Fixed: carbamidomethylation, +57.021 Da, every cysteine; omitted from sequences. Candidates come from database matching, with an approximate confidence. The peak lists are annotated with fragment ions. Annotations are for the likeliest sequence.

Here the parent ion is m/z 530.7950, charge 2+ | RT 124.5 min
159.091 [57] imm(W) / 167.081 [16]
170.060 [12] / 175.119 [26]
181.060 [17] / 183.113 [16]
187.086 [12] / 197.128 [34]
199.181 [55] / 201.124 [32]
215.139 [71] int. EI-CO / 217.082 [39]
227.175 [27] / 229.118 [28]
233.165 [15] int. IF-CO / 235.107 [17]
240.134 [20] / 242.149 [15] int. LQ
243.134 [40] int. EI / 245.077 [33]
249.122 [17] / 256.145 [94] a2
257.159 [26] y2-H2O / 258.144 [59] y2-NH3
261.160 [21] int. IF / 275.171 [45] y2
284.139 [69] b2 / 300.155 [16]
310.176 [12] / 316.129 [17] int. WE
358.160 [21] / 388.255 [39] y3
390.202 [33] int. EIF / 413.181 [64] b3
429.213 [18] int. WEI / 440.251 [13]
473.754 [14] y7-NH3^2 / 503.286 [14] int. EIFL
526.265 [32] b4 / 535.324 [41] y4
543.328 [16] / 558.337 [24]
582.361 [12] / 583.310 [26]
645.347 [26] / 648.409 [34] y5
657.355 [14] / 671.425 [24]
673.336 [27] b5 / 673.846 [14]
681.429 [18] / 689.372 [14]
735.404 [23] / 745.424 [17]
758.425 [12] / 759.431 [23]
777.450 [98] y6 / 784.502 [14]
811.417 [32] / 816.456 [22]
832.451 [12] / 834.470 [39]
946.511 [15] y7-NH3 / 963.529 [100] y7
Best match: PWEIFLQK (0.99)
Molecular formula: C53H77N11O12
Mass error: +0.1 ppm
Backbone bonds with an ion: 6 of 7
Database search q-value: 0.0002
Species: Aquifex aeolicus
Order not shown by the fragments: Q7-K8

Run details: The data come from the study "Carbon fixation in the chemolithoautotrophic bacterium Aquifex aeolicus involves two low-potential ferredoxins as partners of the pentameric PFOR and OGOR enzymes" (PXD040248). Species of origin: Aquifex aeolicus. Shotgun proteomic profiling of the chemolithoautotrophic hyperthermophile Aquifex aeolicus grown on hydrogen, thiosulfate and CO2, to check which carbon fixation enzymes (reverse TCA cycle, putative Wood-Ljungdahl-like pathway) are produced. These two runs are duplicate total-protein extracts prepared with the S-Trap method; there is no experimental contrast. The sample: strain: VF5; material: cells; medium: SME mineral medium with thiosulfate under H2/CO2; time: late exponential phase; extract: total protein extract (5% SDS), S-Trap digestion. enzyme=trypsin. Note that the data were acquired on Q Exactive with HCD fragmentation.